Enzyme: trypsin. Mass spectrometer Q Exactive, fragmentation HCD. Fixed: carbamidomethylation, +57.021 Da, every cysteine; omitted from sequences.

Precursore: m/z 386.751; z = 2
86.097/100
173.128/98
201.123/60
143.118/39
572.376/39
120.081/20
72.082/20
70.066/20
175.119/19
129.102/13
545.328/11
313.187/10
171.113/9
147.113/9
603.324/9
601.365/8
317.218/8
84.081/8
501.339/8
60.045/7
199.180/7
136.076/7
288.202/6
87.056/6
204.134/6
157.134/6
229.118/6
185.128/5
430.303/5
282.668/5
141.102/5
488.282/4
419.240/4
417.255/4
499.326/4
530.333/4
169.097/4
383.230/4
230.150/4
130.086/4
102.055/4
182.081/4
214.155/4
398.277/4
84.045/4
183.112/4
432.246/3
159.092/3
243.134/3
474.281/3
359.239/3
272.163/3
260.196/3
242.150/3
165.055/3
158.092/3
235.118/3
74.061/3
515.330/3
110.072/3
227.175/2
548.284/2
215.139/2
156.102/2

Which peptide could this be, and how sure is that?
SLAALGIK (0.99)

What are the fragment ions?
86.10 imm. L/I, 173.13 a2, 201.12 b2, 143.12 LG-CO internal, 572.38 y6, 129.10 y1-H2O, 313.19 AALG internal, 171.11 LG internal, 147.11 y1, 317.22 y3, 84.08 imm. K-NH3, 501.34 y5, 60.05 a1, 157.13 LA-CO internal, 185.13 LA internal, 430.30 y4, 130.09 y1-NH3, 183.11 b2-H2O, 272.16 b3, 260.20 y2, 242.15 ALG internal

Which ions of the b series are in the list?
b2 and b3.